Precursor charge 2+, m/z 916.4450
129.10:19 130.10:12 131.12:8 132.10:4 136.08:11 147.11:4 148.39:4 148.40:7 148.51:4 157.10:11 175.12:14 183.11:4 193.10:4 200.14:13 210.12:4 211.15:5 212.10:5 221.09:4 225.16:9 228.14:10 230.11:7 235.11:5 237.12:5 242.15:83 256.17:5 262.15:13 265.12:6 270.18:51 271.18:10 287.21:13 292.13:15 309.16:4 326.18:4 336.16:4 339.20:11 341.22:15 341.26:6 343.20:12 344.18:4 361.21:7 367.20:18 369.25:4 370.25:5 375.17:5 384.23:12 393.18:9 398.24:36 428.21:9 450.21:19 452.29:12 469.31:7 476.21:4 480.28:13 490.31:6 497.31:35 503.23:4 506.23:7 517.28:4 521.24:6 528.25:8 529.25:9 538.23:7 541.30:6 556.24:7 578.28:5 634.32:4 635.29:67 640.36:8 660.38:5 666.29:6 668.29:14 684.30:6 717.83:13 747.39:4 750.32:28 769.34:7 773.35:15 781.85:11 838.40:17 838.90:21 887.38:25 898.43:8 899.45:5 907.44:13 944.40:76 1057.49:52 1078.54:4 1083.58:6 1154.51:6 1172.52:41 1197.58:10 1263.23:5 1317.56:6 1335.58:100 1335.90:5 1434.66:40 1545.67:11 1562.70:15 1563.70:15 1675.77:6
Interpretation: GVIQVYDLGHDGQGMSR [almost certain, 99%]
Monoisotopic mass: 1830.8683 Da
Source protein: Nuclear pore complex protein Nup155 (Nup155, Q99P88)
Protein's organism: Mus musculus
Fragment assignments:
a2	129.10
Y immonium	136.08
b2	157.10
y1	175.12
int(QV-CO)	200.14
int(QV)	228.14
int(IQ)	242.15
y2	262.15
b3	270.18
int(VIQ)	341.22
b4	398.24
y4	450.21
a5	469.31
b5-NH3	480.28
b5	497.31
int(QVYD)	506.23
y10++	529.25
y5	578.28
y6	635.29
b6	660.38
y12++	668.29
y13++	717.83
y7	750.32
y14-NH3++	773.35
y14++	781.85
y15++	838.40
y15++ 13C	838.90
y8	887.38
prec-H2O++	907.44
y9	944.40
y10	1057.49
y11-H2O	1154.51
y11	1172.52
b11	1197.58
y12-H2O	1317.56
y12	1335.58
y13	1434.66
y14-NH3	1545.67
y14	1562.70
y14 13C	1563.70
y15	1675.77

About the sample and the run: The sample was taken from Mus musculus. Cleavage enzyme: trypsin. Acquired on Q Exactive Plus with HCD.